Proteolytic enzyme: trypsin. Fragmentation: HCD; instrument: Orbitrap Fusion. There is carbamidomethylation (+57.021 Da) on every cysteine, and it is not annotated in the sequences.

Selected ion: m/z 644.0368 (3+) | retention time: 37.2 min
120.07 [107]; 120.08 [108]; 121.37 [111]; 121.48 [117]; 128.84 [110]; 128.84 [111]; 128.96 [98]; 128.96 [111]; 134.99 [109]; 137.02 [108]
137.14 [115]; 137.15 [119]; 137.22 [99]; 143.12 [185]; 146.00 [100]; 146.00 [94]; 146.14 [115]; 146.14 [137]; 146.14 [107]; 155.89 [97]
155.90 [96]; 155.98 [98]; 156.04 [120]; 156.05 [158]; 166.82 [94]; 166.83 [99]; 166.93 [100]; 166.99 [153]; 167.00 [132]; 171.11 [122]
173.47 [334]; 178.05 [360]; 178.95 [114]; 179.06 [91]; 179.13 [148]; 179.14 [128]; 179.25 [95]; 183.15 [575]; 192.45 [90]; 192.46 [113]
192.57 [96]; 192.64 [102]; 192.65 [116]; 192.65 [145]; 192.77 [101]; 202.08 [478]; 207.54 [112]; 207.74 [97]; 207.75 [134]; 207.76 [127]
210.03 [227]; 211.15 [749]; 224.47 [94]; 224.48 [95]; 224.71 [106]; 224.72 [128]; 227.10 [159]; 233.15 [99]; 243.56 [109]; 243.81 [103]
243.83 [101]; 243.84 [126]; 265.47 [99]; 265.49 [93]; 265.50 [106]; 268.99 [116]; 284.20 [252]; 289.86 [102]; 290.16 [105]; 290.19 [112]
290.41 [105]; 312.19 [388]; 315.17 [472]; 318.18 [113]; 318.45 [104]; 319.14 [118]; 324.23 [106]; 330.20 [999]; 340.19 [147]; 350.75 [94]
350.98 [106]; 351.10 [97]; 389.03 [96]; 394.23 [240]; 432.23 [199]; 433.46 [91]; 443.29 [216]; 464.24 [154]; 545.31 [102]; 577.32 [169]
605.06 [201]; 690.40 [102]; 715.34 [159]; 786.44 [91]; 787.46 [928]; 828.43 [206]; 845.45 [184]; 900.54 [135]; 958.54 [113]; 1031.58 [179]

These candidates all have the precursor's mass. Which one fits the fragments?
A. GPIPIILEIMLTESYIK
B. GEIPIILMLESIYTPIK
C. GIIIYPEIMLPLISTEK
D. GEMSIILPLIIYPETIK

(C)

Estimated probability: 99%
Ion assignments: y4 (464.24); y5 (577.32); y6 (690.40); y7 (787.46); y7++ (394.23); y8 (900.54); y9 (1031.58); b2 (171.11); b3 (284.20); b7 (786.44); a2 (143.12)